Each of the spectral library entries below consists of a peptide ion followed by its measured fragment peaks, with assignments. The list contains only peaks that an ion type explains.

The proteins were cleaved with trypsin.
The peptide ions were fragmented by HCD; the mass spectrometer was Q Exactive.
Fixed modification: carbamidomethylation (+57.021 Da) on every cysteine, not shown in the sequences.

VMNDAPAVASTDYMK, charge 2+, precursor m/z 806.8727
m/z 203.1213 I 0.73 = a2+;
m/z 231.1169 I 0.31 = b2+;
m/z 240.1337 I 0.12 = internal APA;
m/z 258.1462 I 0.15 = internal VAS;
m/z 268.1653 I 0.36 = internal PAV;
m/z 278.1523 I 0.12 = y2+;
m/z 284.1220 I 0.08 = internal DAP;
m/z 301.1145 I 0.71 = internal NDA;
m/z 339.2037 I 0.17 = internal APAV;
m/z 361.1187 I 0.67 = internal MND;
m/z 375.1520 I 0.17 = internal ASTD;
m/z 441.2165 I 0.32 = y3+;
m/z 556.2432 I 0.17 = y4+;
m/z 657.2948 I 0.11 = y5+;
m/z 744.3256 I 0.48 = y6+;
m/z 815.3573 I 0.60 = y7+;
m/z 914.4335 I 0.35 = y8+;
m/z 985.4476 I 0.13 = y9+;
m/z 1064.5018 I 0.10 = y10-H2O+;
m/z 1082.5254 I 1.00 = y10+;
m/z 1153.5540 I 0.11 = y11+
Certainty: very high